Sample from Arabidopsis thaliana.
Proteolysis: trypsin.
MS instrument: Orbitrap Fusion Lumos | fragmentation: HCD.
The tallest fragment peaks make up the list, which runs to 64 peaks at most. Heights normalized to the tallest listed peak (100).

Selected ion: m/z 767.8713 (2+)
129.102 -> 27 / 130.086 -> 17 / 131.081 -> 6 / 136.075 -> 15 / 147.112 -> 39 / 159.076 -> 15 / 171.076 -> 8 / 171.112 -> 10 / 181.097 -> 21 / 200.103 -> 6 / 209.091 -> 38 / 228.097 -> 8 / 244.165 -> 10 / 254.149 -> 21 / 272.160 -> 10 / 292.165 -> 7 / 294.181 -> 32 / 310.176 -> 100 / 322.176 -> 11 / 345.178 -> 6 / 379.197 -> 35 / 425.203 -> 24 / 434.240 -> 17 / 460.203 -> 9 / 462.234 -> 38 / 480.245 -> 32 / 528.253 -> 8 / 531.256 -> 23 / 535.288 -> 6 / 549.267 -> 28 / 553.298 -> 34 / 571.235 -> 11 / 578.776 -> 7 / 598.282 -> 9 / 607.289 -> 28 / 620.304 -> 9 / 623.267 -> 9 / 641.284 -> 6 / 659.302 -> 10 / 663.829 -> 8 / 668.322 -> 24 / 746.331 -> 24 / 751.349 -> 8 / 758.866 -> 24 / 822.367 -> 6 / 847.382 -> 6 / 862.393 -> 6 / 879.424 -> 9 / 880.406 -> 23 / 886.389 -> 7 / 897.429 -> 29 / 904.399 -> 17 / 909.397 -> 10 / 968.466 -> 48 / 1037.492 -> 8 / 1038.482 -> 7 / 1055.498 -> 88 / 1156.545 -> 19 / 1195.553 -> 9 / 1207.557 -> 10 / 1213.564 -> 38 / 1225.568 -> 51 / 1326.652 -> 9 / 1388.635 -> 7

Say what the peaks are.
mz,ion
129.10,y(1)-H2O
130.09,y(1)-NH3
131.08,internal GT-CO
136.08,immonium Y
147.11,y(1)
159.08,internal GT
171.11,internal IG
181.10,a(2)
200.10,internal AQ
209.09,b(2)
254.15,internal IGT-H2O
272.16,internal IGT
292.17,y(2)-H2O
294.18,a(3)
310.18,y(2)
322.18,b(3)
345.18,internal TDK
379.20,b(4)
425.20,y(3)
460.20,internal TDKD
462.23,b(5)-H2O
480.25,b(5)
528.25,y(9)++
535.29,y(4)-H2O
549.27,b(6)-H2O
553.30,y(4)
578.78,y(10)++
598.28,y(11)-H2O++
607.29,y(11)++
620.30,b(7)-H2O
663.83,y(12)++
668.32,y(5)
758.87,precursor-H2O++
879.42,y(7)-H2O
880.41,y(7)-NH3
897.43,y(7)
968.47,y(8)
1037.49,y(9)-H2O
1038.48,y(9)-NH3
1055.50,y(9)
1156.55,y(10)
1195.55,y(11)-H2O
1207.56,b(12)-H2O
1213.56,y(11)
1225.57,b(12)
1326.65,y(12)
1388.64,b(13)

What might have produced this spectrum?
[Gln->pyro-Glu]-QPIGTSAQTDKDYK - very strong, 99%